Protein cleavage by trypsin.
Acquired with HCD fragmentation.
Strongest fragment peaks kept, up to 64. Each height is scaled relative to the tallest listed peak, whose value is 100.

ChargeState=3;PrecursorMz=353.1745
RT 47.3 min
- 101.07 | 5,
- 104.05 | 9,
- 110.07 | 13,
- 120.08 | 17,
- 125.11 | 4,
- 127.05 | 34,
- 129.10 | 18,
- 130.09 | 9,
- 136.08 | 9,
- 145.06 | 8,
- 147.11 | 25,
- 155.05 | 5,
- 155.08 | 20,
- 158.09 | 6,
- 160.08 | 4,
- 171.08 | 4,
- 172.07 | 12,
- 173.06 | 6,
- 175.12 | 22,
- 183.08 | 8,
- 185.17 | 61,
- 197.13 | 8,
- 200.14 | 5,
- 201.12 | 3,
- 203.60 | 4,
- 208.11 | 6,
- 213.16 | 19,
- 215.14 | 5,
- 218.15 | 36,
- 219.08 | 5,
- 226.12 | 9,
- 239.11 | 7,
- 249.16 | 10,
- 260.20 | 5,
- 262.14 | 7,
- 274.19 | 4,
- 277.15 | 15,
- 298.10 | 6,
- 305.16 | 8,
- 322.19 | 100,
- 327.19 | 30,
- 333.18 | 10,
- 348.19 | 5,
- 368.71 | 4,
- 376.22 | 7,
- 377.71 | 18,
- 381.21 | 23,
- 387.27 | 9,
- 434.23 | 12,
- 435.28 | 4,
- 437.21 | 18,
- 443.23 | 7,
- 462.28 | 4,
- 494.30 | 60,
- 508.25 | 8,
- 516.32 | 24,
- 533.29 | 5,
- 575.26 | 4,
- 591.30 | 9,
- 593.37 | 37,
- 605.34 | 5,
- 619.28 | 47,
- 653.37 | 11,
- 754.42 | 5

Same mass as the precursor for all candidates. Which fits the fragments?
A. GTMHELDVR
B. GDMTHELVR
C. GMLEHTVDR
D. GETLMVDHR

Selected: B, GDMTHELVR. In terms of matched b and y ions, the counts are 2 for A, 10 for B, 1 for C and 1 for D.

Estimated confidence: 0.99
Peak identities: 327.19 y5²⁺ | 516.32 y4 | 175.12 y1 | 377.71 y6²⁺ | 110.07 imm. H | 434.23 y7-H2O²⁺ | 653.37 y5 | 104.05 imm. M | 387.27 y3 | 145.06 a2 | 443.23 y7²⁺ | 158.09 y1-NH3 | 173.06 b2 | 754.42 y6 | 155.05 b2-H2O | 274.19 y2 | 368.71 y6-H2O²⁺